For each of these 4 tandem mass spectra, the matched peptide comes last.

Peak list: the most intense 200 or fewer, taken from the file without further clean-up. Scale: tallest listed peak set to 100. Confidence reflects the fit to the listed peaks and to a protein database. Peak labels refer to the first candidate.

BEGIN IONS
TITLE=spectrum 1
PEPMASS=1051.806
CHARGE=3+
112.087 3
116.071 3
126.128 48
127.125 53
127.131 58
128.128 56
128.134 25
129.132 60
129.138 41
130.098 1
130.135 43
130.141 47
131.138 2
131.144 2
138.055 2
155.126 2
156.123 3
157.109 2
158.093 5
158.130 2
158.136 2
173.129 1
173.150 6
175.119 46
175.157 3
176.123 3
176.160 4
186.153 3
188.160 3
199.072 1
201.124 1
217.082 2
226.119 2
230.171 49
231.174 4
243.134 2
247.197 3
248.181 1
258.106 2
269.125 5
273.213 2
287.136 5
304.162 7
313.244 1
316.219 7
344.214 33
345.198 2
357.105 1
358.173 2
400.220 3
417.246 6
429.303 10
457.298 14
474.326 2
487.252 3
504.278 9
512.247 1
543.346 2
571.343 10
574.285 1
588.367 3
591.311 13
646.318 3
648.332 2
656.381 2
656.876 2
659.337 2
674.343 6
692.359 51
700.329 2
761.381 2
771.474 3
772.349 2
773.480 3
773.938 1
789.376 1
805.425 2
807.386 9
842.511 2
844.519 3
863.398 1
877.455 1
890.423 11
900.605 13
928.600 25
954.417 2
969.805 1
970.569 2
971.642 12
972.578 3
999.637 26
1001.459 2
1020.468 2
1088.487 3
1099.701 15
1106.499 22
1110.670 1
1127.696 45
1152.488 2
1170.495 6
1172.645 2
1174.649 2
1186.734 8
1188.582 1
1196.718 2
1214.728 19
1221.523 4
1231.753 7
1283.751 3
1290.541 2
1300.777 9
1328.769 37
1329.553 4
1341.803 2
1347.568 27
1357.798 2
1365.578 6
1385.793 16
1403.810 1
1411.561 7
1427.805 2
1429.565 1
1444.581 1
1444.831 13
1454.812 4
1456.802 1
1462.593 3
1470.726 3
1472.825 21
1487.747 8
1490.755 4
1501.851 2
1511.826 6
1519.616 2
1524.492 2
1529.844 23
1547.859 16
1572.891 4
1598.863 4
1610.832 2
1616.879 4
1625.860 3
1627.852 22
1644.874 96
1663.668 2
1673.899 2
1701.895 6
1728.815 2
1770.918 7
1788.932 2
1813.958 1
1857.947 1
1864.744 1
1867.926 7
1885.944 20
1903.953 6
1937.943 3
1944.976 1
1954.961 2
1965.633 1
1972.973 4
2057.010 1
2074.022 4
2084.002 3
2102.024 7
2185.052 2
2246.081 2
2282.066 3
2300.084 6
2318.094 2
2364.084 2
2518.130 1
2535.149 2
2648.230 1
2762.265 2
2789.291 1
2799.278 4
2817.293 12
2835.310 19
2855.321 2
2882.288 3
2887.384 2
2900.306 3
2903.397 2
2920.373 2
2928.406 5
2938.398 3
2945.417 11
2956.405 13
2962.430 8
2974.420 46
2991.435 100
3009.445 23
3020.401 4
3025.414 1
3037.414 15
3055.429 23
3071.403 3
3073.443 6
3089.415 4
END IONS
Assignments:
175.12 → y1 +R
304.16 → y2 +E
417.25 → y3 +L
504.28 → y4 +S
591.31 → y5 +S
692.36 → y6 +T
807.39 → y7 +D
954.42 → y8 +M[Oxidation]
1170.50 → y10 +SE
344.21 → b1 +[TMT6plex]-N
457.30 → b2 +I
571.34 → b3 +N
928.60 → b4 +K[TMT6plex]
999.64 → b5 +A
1127.70 → b6 +Q
1214.73 → b7 +S
1328.77 → b8 +N
1385.79 → b9 +G
1472.83 → b10 +S
1529.84 → b11 +G
1644.87 → b12 +N[Deamidated]
1701.90 → b13 +G
157.11 → y1-H2O
158.09 → y1-NH3
287.14 → y2-NH3
400.22 → y3-NH3
487.25 → y4-NH3
574.29 → y5-NH3
674.34 → y6-H2O
789.38 → y7-H2O
890.42 → y8-CH4SO
1106.50 → y10-CH4SO
1152.49 → y10-H2O
1221.52 → y11-CH4SO
1411.56 → y13-H3PO4
1110.67 → b6-NH3
1196.72 → b7-H2O
656.38 → b8-NH3(2+)
1454.81 → b10-H2O
1511.83 → b11-H2O
1627.85 → b12-NH3
1770.92 → b14-H3PO4
1885.94 → b15-H3PO4
1972.97 → b16-H3PO4
2102.02 → b17-H3PO4
2364.08 → b19-H3PO4
316.22 → a1
429.30 → a2
543.35 → a3
900.61 → a4
971.64 → a5
1099.70 → a6
1186.73 → a7
1300.78 → a8
1357.80 → a9
1444.83 → a10
1501.85 → a11
1616.88 → a12
1673.90 → a13
173.13 → SL-CO internal
199.07 → SE-H2O internal
201.12 → SL internal
217.08 → SE internal
243.13 → LE internal
112.09 → R-NH3 immonium
230.17 → whole tag
126.13 → tag reporter
127.13 → tag reporter
127.13 → tag reporter
128.13 → tag reporter
128.13 → tag reporter
129.13 → tag reporter
129.14 → tag reporter
130.14 → tag reporter
130.14 → tag reporter
131.14 → tag reporter
131.14 → tag reporter
176.12 → y1 isotope
231.17 → whole tag isotope
656.88 → b8-NH3(2+) isotope
Ranking: {"[TMT6plex]-NINK[TMT6plex]AQSNGSGN[Deamidated]GS[Phospho]DSEM[Oxidation]DTSSLER": "highly likely, 90%"}

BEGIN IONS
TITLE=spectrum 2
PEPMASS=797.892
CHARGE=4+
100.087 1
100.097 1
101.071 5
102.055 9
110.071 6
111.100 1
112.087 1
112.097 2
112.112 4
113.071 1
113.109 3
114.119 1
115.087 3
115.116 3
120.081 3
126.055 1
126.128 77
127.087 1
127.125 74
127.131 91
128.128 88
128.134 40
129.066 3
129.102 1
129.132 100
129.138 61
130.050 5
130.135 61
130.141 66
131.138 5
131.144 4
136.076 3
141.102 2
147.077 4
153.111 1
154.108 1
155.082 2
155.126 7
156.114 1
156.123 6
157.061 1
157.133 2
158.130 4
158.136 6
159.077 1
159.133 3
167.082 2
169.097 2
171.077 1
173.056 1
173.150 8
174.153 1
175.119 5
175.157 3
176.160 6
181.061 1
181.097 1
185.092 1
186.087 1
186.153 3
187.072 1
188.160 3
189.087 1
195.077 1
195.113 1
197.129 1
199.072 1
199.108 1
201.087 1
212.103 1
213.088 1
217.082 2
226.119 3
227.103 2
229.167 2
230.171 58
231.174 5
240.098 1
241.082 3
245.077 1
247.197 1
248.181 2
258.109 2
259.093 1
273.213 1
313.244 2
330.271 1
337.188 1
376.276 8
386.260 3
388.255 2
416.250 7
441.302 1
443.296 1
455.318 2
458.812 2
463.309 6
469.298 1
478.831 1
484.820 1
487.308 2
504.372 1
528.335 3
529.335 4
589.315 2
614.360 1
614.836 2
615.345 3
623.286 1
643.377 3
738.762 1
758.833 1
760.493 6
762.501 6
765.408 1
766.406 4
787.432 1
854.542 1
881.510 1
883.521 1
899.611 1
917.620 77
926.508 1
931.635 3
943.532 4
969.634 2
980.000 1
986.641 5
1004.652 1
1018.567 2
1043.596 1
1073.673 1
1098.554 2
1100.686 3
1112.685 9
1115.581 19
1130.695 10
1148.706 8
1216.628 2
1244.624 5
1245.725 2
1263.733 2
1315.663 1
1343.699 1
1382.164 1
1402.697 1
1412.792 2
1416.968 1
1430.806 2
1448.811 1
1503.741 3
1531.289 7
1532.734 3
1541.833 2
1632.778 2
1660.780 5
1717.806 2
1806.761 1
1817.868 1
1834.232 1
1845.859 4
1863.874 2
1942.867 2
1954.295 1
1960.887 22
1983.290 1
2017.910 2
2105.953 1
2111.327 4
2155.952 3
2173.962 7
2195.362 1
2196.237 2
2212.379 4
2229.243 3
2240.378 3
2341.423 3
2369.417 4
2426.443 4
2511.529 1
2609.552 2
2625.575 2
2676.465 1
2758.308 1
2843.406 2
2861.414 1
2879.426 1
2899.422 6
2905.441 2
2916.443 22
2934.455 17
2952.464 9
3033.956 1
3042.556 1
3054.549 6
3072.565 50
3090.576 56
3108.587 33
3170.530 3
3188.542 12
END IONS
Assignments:
376.28 → y1 +K[TMT6plex]
463.31 → y2 +S
917.62 → y4 +PK[TMT6plex]
1004.65 → y5 +S
614.84 → y7(2+) +GS[Phospho]
1343.70 → y8 +N[Deamidated]
416.25 → b1 +[TMT6plex]-W
529.34 → b2 +L
643.38 → b3 +N
787.43 → b5 +SG
943.53 → b6 +R
1115.58 → b8 +GD
1244.62 → b9 +E
1315.66 → b10 +A
1402.70 → b11 +S
1660.78 → b13 +EE
1717.81 → b14 +G
1845.86 → b15 +Q
1960.89 → b16 +N[Deamidated]
2017.91 → b17 +G
899.61 → y4-H2O
986.64 → y5-H2O
1073.67 → y6-H3PO4
1130.70 → y7-H3PO4
1245.73 → y8-H3PO4
1430.81 → y10-H3PO4
926.51 → b6-NH3
1098.55 → b8-NH3
1942.87 → b16-H2O
2173.96 → b19-H3PO4
388.26 → a1
1216.63 → a9
1632.78 → a13
1817.87 → a15
3188.54 → precursor
101.07 → Q immonium
102.06 → E immonium
112.09 → R-NH3 immonium
230.17 → whole tag
126.13 → tag reporter
127.13 → tag reporter
127.13 → tag reporter
128.13 → tag reporter
128.13 → tag reporter
129.13 → tag reporter
129.14 → tag reporter
130.14 → tag reporter
130.14 → tag reporter
131.14 → tag reporter
131.14 → tag reporter
231.17 → whole tag isotope
Ranking: {"[TMT6plex]-WLNSGRGDEASEEGQN[Deamidated]GS[Phospho]SPK[TMT6plex]SK[TMT6plex]": "highly likely, 90%"}

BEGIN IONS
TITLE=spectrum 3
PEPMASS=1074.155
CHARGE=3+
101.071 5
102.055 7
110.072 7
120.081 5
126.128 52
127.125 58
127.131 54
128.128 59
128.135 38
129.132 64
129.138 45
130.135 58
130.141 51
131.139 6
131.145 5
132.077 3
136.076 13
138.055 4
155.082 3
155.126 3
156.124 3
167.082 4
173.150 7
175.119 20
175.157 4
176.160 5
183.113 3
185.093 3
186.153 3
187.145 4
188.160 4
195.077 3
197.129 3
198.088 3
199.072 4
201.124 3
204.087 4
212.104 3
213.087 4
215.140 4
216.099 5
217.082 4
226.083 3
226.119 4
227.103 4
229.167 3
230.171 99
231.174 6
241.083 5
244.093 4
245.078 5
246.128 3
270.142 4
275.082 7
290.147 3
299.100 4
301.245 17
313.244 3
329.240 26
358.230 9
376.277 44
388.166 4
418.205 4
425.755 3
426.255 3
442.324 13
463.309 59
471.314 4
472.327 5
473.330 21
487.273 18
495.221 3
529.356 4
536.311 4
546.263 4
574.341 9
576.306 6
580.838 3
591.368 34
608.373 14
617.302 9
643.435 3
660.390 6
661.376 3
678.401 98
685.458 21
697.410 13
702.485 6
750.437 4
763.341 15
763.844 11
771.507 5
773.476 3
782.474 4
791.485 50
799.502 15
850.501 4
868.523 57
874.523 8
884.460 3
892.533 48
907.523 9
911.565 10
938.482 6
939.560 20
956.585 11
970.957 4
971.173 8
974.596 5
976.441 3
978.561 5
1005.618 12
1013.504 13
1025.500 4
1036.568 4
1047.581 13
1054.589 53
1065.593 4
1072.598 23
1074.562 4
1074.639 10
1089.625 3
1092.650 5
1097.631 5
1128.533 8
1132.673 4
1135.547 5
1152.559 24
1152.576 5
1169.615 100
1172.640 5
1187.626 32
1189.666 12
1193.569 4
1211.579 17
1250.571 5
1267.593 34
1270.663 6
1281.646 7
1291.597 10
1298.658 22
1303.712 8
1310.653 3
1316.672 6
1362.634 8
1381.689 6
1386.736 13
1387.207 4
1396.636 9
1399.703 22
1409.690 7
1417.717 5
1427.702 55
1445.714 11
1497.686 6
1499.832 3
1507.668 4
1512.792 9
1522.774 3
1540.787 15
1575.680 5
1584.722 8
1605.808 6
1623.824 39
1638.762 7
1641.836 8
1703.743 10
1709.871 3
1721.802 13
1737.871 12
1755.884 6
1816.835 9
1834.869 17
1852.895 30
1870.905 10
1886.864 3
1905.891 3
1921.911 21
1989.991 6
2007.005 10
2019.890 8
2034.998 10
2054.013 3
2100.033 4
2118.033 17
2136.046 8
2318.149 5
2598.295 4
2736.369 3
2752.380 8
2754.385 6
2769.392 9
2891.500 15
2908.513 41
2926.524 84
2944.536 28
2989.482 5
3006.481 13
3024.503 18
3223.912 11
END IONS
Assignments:
376.28 → y1 +K[TMT6plex]
463.31 → y2 +S
591.37 → y3 +Q
678.40 → y4 +S
791.49 → y5 +L
892.53 → y6 +T
1005.62 → y7 +L
329.24 → b1 +[TMT6plex]-V
442.32 → b2 +L
529.36 → b3 +S
685.46 → b4 +R
799.50 → b5 +N
1152.56 → b8 +S[Phospho]AD
1267.59 → b9 +D
1396.64 → b10 +E
763.34 → b11(2+) +E
1638.76 → b12 +L
574.34 → y3-NH3
660.39 → y4-H2O
661.38 → y4-NH3
773.48 → y5-H2O
874.52 → y6-H2O
1189.67 → y9-H3PO4
1303.71 → y10-H3PO4
782.47 → b5-NH3
868.52 → b6-H3PO4
939.56 → b7-H3PO4
1054.59 → b8-H3PO4
1135.55 → b8-NH3
1169.62 → b9-H3PO4
1250.57 → b9-NH3
1298.66 → b10-H3PO4
1427.70 → b11-H3PO4
1507.67 → b11-H2O
1540.79 → b12-H3PO4
1721.80 → b13-H3PO4
301.25 → a1
771.51 → a5
183.11 → LS-H2O internal
187.15 → LT-CO internal
197.13 → LT-H2O internal
198.09 → SQ-H2O internal
201.12 → LS internal
215.14 → LT internal
216.10 → SQ internal
217.08 → DE-CO internal
245.08 → DE internal
495.22 → S[Phospho]LTL internal
101.07 → Q immonium
102.06 → E immonium
230.17 → whole tag
126.13 → tag reporter
127.13 → tag reporter
127.13 → tag reporter
128.13 → tag reporter
128.14 → tag reporter
129.13 → tag reporter
129.14 → tag reporter
130.14 → tag reporter
130.14 → tag reporter
131.14 → tag reporter
131.15 → tag reporter
231.17 → whole tag isotope
763.84 → b11(2+) isotope
Ranking: {"[TMT6plex]-VLSRNS[Phospho]ADDEELT[Phospho]NDS[Phospho]LTLSQSK[TMT6plex]": "highly likely, 95%"}

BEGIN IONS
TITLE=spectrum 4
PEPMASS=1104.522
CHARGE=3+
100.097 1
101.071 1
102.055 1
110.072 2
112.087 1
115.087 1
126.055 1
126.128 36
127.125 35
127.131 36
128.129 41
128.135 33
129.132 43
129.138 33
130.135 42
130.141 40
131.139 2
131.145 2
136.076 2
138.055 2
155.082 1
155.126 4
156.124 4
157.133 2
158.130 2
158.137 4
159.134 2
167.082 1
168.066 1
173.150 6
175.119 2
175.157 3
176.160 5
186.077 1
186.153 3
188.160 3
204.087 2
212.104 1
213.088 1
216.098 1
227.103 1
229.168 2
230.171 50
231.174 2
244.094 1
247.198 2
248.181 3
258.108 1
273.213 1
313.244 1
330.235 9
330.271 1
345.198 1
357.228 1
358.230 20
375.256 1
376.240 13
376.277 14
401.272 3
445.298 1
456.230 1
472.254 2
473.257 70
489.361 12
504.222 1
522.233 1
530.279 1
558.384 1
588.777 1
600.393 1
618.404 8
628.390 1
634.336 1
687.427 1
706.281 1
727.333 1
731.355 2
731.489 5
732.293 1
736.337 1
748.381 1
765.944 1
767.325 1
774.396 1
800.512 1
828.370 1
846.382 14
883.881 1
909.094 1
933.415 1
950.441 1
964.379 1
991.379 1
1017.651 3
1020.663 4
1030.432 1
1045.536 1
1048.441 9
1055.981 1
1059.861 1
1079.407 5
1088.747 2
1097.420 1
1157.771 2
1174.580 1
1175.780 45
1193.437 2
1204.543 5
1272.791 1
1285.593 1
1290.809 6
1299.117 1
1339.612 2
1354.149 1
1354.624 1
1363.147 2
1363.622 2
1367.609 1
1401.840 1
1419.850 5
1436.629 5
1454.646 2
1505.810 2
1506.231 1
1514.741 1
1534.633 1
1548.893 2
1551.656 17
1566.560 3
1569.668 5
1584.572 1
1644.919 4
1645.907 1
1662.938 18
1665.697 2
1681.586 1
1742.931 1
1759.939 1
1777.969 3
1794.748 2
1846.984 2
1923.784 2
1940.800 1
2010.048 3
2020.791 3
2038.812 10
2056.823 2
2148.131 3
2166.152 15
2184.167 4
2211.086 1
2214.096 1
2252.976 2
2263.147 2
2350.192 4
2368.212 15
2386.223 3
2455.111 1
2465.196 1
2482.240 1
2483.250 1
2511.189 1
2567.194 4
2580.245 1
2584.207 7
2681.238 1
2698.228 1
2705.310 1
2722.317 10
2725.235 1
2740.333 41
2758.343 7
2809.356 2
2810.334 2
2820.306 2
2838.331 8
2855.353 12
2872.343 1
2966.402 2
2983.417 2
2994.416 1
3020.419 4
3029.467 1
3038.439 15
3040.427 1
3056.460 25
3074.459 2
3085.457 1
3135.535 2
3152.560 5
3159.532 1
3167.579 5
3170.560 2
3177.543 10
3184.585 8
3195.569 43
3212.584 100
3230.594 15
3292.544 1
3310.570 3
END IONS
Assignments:
376.28 → y1 +K[TMT6plex]
489.36 → y2 +L
618.40 → y3 +E
731.49 → y4 +I
1088.75 → y5 +K[TMT6plex]
1175.78 → y6 +S
1290.81 → y7 +D
1419.85 → y8 +E
1548.89 → y9 +E
1662.94 → y10 +N
1777.97 → y11 +D
2184.17 → y14 +RYS
2386.22 → y16 +SD
358.23 → b1 +[TMT6plex]-Q
473.26 → b2 +N[Deamidated]
530.28 → b3 +G
600.39 → y3-H2O
1157.77 → y6-H2O
1272.79 → y7-H2O
1401.84 → y8-H2O
765.94 → y9-H2O(2+)
1644.92 → y10-H2O
1759.94 → y11-H2O
1846.98 → y12-H2O
2010.05 → y13-H2O
2166.15 → y14-H2O
2368.21 → y16-H2O
456.23 → b2-NH3
828.37 → b6-H3PO4
1030.43 → b8-H3PO4
1436.63 → b11-H3PO4
1551.66 → b12-H3PO4
1665.70 → b13-H3PO4
1794.75 → b14-H3PO4
1923.78 → b15-H3PO4
2038.81 → b16-H3PO4
2725.24 → b20-H3PO4
2838.33 → b21-H3PO4
330.24 → a1
522.23 → SDRY internal
558.38 → SK[TMT6plex]I internal
687.43 → SK[TMT6plex]IE internal
101.07 → Q immonium
102.06 → E immonium
112.09 → R-NH3 immonium
136.08 → Y immonium
230.17 → whole tag
126.13 → tag reporter
127.13 → tag reporter
127.13 → tag reporter
128.13 → tag reporter
128.14 → tag reporter
129.13 → tag reporter
129.14 → tag reporter
130.14 → tag reporter
130.14 → tag reporter
131.14 → tag reporter
131.15 → tag reporter
231.17 → whole tag isotope
Ranking: {"[TMT6plex]-QN[Deamidated]GS[Phospho]NDSDRYSDNEEDSK[TMT6plex]IELK[TMT6plex]": "highly likely, 90%"}

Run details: The sample under study is from Homo sapiens. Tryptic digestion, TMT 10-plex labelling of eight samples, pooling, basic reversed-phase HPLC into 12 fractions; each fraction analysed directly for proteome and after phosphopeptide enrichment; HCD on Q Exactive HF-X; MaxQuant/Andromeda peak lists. The digestion used trypsin. The instrument in this experiment was Q Exactive HF-X. These are deconvoluted peaks, so an ion of higher charge, the precursor included, can appear at its 1+ m/z.